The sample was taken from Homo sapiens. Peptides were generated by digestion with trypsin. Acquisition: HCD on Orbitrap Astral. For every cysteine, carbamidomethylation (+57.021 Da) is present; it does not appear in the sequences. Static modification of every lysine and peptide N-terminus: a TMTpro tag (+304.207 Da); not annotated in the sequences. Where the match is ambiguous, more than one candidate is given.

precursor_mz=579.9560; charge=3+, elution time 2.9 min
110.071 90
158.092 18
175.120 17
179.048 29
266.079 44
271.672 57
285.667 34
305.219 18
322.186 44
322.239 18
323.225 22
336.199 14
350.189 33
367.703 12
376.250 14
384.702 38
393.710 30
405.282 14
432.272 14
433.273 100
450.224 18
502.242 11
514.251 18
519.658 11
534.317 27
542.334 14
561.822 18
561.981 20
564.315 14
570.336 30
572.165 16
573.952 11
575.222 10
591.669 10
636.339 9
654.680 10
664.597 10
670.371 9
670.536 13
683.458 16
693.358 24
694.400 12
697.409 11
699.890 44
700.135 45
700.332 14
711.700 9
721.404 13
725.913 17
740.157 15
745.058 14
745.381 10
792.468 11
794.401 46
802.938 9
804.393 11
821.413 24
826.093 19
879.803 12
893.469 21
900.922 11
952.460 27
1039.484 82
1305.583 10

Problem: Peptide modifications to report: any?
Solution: None to report.

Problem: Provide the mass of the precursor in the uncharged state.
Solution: The expression (m/z − 1.00728) × 3 evaluates to 1736.846 Da.

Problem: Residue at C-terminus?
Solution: Arginine (R)

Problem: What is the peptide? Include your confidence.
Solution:
* QHESMQELEFR, probability 99%

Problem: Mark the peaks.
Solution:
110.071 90 imm H
158.092 18 y(1)-NH3
175.120 17 y(1)
179.048 29 n/a
266.079 44 n/a
271.672 57 n/a
285.667 34 b(2)(2+)
305.219 18 n/a
322.186 44 y(2)
322.239 18 n/a
323.225 22 n/a
336.199 14 n/a
350.189 33 b(3)(2+)
367.703 12 n/a
376.250 14 n/a
384.702 38 b(4)-H2O(2+)
393.710 30 b(4)(2+)
405.282 14 a(1)
432.272 14 n/a
433.273 100 b(1)
450.224 18 b(5)-H2O(2+)
502.242 11 n/a
514.251 18 b(6)-H2O(2+)
519.658 11 n/a
534.317 27 n/a
542.334 14 a(2)
561.822 18 n/a
561.981 20 n/a
564.315 14 y(4)
570.336 30 b(2)
572.165 16 n/a
573.952 11 prec-H2O(3+)
575.222 10 n/a
591.669 10 n/a
636.339 9 n/a
654.680 10 n/a
664.597 10 n/a
670.371 9 n/a
670.536 13 n/a
683.458 16 n/a
693.358 24 y(5)
694.400 12 n/a
697.409 11 n/a
699.890 44 n/a
700.135 45 n/a
700.332 14 b(9)-NH3(2+)
711.700 9 n/a
721.404 13 n/a
725.913 17 n/a
740.157 15 n/a
745.058 14 n/a
745.381 10 n/a
792.468 11 n/a
794.401 46 n/a
802.938 9 n/a
804.393 11 y(6)-NH3
821.413 24 y(6)
826.093 19 n/a
879.803 12 n/a
893.469 21 n/a
900.922 11 n/a
952.460 27 y(7)
1039.484 82 y(8)
1305.583 10 y(10)

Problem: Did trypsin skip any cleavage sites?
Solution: Missed cleavages: none.